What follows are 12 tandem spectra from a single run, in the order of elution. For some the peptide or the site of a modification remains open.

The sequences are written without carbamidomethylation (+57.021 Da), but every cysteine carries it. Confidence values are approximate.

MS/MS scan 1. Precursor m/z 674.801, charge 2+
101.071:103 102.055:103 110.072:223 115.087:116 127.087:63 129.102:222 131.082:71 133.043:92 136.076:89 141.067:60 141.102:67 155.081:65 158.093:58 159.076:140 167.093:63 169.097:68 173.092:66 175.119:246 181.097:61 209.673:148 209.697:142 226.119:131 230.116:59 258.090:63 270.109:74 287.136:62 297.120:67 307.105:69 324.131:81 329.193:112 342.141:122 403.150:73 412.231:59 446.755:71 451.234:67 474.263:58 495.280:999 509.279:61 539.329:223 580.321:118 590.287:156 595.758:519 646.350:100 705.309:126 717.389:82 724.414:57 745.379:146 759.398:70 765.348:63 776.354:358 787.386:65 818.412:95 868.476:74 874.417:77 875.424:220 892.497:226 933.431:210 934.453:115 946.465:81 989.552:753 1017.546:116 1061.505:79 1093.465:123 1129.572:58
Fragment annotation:
175.119 → y1
590.287 → y5
705.309 → y6
776.354 → y7
875.424 → y8
946.465 → y9
1061.505 → y10
595.758 → y11++
159.076 → b2
403.150 → b4
158.093 → y1-NH3
287.136 → y2-NH3
141.067 → b2-H2O
270.109 → b3-H2O
131.082 → a2
102.055 → imm E
Sequence: ASEDAVADATNER, near certain
Mods: none; Protein: Actin-related protein ARP4A (TGGT1_253040, S7UME3)

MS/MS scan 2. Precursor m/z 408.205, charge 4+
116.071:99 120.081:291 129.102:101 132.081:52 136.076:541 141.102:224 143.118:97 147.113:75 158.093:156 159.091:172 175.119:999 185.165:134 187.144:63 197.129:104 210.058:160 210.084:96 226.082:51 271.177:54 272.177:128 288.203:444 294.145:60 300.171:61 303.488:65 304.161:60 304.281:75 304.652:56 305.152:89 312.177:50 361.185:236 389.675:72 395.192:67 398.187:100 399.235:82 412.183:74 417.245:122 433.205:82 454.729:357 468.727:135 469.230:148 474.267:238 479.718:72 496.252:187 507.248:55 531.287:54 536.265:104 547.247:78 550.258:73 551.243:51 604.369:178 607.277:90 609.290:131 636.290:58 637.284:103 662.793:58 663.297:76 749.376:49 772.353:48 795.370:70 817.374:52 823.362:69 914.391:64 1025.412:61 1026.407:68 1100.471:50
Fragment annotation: no ion series assigned
Sequence: unassigned

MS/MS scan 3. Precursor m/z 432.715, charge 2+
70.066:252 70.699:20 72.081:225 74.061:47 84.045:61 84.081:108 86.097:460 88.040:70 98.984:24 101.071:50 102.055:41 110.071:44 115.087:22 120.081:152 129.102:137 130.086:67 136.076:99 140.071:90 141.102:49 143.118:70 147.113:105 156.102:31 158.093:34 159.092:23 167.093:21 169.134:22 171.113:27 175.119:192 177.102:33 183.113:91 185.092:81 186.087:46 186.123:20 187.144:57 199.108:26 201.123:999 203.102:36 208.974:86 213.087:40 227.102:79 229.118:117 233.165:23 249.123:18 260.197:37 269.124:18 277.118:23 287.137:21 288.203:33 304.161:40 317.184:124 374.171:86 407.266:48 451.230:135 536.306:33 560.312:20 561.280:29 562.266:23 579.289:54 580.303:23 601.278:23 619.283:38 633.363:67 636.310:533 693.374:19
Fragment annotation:
175.119 → y1
304.161 → y2
451.230 → y3
579.289 → y4
636.310 → y5
229.118 → b2
158.093 → y1-NH3
287.137 → y2-NH3
561.280 → y4-H2O
562.266 → y4-NH3
619.283 → y5-NH3
88.040 → a1
201.123 → a2
143.118 → int LG-CO
171.113 → int LG
186.087 → int GQ
249.123 → int FE-CO
277.118 → int FE
84.045 → imm E-H2O
86.097 → imm L/I
101.071 → imm Q
102.055 → imm E
120.081 → imm F
Sequence: DLGQFER, very likely
Mods: none; Protein: Putative aminopeptidase N (TGGT1_224350A, S7WBR7)

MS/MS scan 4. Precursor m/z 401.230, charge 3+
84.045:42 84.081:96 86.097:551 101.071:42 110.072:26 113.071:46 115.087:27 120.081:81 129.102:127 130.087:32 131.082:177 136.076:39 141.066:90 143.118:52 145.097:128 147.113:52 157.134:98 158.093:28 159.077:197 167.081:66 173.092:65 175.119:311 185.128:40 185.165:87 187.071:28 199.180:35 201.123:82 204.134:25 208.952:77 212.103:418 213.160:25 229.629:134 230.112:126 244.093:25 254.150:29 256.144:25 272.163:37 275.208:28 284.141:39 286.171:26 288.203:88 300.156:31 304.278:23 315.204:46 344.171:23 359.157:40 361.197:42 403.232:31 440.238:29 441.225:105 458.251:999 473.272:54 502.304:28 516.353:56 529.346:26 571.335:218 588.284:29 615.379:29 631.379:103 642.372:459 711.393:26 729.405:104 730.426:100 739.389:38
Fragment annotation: no ion series assigned
Sequence: unidentified

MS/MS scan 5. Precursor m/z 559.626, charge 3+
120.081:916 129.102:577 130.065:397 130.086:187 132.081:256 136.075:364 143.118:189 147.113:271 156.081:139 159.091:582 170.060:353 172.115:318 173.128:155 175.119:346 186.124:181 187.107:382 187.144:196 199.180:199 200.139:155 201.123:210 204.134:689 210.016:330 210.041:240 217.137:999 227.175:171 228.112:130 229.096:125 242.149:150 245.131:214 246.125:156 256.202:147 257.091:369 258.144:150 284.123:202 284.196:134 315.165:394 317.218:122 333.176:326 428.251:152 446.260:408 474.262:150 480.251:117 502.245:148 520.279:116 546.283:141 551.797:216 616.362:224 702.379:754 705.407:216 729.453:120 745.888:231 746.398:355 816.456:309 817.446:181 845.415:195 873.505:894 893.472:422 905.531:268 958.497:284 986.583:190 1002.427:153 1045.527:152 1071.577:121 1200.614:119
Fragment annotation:
147.113 → y1
204.134 → y2
333.176 → y3
446.260 → y4
702.379 → y12++
745.888 → y13++
129.102 → y1-H2O
130.086 → y1-NH3
186.124 → y2-H2O
187.107 → y2-NH3
315.165 → y3-H2O
428.251 → y4-H2O
1002.427 → b8-NH3
246.125 → a2
120.081 → imm F
159.091 → imm W
Sequence: WSPTRDEFVLIEGK, very likely
Mods: none; Protein: Eukaryotic translation initiation factor 2A (TGGT1_204160, S7W354)

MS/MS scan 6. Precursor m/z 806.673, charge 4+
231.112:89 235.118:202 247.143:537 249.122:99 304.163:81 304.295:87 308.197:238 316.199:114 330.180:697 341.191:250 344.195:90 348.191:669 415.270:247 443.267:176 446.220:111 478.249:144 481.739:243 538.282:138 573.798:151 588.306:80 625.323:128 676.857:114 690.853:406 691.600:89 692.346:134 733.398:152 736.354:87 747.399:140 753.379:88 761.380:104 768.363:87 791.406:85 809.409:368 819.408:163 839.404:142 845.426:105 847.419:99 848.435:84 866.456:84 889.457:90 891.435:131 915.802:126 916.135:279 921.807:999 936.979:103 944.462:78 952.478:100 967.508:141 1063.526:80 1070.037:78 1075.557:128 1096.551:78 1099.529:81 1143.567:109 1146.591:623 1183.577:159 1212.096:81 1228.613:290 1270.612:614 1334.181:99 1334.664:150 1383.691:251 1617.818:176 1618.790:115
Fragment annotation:
341.191 → y3
478.249 → y4
625.323 → y5
753.379 → y6
866.456 → y7
967.508 → y8
1096.551 → y9
1183.577 → y10
1270.612 → y11
1383.691 → y12
692.346 → y12++
1617.818 → y14
809.409 → y14++
936.979 → y17++
1228.613 → y22++
819.408 → y22+++
889.457 → y24+++
921.807 → y25+++
247.143 → b2
348.191 → b3
916.135 → b25+++
231.112 → y4-NH3++
736.354 → y6-NH3
330.180 → b3-H2O
443.267 → b4-H2O
235.118 → int PH
249.122 → int FT
308.197 → int LPP
Sequence: VFTLPPLPYAHDALAPHISSETLQFHHGK, near certain
Mods: none; Protein: Superoxide dismutase (TGGT1_316310, A0A125YQN9)

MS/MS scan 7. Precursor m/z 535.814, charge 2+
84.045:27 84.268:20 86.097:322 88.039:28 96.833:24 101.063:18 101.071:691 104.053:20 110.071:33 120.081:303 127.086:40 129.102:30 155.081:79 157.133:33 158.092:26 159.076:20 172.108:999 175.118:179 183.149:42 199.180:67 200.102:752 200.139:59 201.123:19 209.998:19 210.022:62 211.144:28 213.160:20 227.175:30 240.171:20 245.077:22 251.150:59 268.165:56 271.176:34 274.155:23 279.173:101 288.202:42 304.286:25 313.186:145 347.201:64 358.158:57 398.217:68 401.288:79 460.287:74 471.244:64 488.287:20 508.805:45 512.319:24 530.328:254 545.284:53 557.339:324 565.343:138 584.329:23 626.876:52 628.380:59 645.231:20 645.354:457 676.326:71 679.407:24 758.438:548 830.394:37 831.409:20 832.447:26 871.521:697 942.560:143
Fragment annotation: no ion series assigned
Sequence: unassigned

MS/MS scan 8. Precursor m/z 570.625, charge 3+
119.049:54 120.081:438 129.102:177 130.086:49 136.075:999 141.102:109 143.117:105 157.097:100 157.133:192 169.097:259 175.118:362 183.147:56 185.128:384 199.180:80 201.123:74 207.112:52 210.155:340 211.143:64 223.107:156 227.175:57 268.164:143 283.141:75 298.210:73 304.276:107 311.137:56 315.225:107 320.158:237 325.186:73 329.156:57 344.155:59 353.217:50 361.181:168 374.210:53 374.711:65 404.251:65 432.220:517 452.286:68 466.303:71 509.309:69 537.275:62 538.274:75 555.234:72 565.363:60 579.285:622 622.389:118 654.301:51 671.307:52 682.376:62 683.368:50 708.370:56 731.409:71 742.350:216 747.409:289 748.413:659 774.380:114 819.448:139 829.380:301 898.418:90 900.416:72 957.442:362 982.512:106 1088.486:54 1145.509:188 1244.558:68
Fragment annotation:
175.118 → y1
361.181 → y3
432.220 → y4
579.285 → y5
742.350 → y6
829.380 → y7
900.416 → y8
957.442 → y9
1088.486 → y10
1145.509 → y11
1244.558 → y12
185.128 → b2
298.210 → b3
466.303 → b5
565.363 → b6
622.389 → b7
344.155 → y3-NH3
157.133 → a2
129.102 → int VG-CO
141.102 → int PA-CO
157.097 → int VG
169.097 → int PA
183.147 → int LP-CO
211.143 → int LP
268.164 → int PAV
283.141 → int YF-CO
311.137 → int YF
325.186 → int PAVG
353.217 → int ALPA
120.081 → imm F
136.075 → imm Y
Sequence: LALPAVGMGASYFAADR, near certain
Mods: none; Protein: Dense granule protein 7 (GRA7, O00933)

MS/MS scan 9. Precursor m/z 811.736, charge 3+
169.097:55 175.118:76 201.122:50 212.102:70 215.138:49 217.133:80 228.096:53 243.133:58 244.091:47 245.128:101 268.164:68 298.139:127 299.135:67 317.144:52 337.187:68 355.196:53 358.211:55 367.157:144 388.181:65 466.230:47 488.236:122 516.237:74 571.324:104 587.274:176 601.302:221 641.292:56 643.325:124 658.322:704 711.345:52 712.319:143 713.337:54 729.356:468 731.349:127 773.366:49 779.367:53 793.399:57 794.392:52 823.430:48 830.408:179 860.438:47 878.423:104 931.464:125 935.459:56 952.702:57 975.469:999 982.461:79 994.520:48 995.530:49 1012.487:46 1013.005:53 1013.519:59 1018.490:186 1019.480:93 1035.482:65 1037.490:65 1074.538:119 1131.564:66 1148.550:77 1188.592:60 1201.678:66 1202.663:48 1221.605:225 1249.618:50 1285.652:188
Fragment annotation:
175.118 → y1
601.302 → y6
658.322 → y7
729.356 → y8
830.408 → y9
931.464 → y10
466.230 → y10++
1018.490 → y11
1131.564 → y12
1188.592 → y13
1285.652 → y14
643.325 → y14++
243.133 → b2
1035.482 → b10
1148.550 → b11
641.292 → y7-NH3
711.345 → y8-H2O
215.138 → a2
244.091 → int DGA
268.164 → int LPG
299.135 → int GPSG
355.196 → int PGLS
358.211 → int PFL
Sequence: IEDGAFASPFLPGLSTTAGPSGQGR, near certain
Mods: none; Protein: Uncharacterized protein (TGGT1_312420, S7USQ4)

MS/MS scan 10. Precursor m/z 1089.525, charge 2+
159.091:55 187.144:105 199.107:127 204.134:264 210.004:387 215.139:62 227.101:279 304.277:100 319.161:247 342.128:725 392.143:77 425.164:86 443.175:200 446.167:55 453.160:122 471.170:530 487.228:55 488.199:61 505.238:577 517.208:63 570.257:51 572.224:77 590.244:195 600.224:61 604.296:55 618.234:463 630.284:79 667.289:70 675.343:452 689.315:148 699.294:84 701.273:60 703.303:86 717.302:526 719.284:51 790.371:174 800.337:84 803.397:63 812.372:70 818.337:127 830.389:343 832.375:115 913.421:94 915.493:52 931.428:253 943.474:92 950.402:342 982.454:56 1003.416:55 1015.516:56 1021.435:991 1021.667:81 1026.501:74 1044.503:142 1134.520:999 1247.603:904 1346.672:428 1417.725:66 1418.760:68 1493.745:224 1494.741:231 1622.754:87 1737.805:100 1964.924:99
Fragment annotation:
204.134 → y2
319.161 → y3
505.238 → y4
675.343 → y6
790.371 → y7
950.402 → y8
1021.435 → y9
1134.520 → y10
1247.603 → y11
1346.672 → y12
1493.745 → y13
1737.805 → y15
982.454 → y17++
215.139 → b2
832.375 → b7
931.428 → b8
487.228 → y4-H2O
1003.416 → y9-H2O
667.289 → b6-H2O
913.421 → b8-H2O
1026.501 → b9-H2O
187.144 → a2
199.107 → int TP
227.101 → int PE
342.128 → int PED
392.143 → int DEF
443.175 → int TPED
446.167 → int CDGI
471.170 → int PEDE
618.234 → int PEDEF
717.302 → int PEDEFV
159.091 → imm W
1494.741 → y13 13C
Sequence: ITPEDEFVIIACDGIWDGK, near certain
Mods: only the fixed ones; Protein: protein-serine/threonine phosphatase (TGGT1_232340, S7WBN1)

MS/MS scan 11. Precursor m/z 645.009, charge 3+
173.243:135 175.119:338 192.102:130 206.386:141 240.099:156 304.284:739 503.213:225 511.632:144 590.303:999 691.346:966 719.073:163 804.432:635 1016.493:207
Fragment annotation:
175.119 → y1
590.303 → y5
691.346 → y6
804.432 → y7
1016.493 → b10
Sequence: GPFASSVIEQLLTGTAWR, very likely
Mods: none; Protein: MRP family domain-containing protein (TGGT1_318590, S7UJI4)

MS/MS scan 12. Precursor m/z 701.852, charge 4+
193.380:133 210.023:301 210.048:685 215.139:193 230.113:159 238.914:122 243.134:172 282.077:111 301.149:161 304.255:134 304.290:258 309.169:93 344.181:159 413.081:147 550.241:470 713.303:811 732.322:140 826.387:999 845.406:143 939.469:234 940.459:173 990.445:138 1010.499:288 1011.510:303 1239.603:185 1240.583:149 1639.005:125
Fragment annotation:
550.241 → y4
713.303 → y5
826.387 → y6
939.469 → y7
1010.499 → y8
1239.603 → y10
243.134 → b2
344.181 → b3
732.322 → b6
845.406 → b7
215.139 → a2
230.113 → int TQ
301.149 → int TQA
1011.510 → y8 13C
Sequence: LETLCDLYETLTITQAIIYCNTR, very likely
Mods: only the fixed ones; Protein: RNA helicase (TGGT1_250770, A0A125YLG0)

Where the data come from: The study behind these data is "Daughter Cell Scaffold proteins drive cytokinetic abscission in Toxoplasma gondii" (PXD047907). The biological source of the sample is Toxoplasma gondii GT1. Tachyzoite lysates immunoprecipitated with anti-HA (Protein A beads); inputs urea/trypsin digested, IPs digested with iST kit (Trypsin/LysC); nanoLC C18 90 min gradient on Q Exactive HF, DDA top20 HCD. Experimental condition: material: tachyzoites. Digestion of the proteins employed trypsin.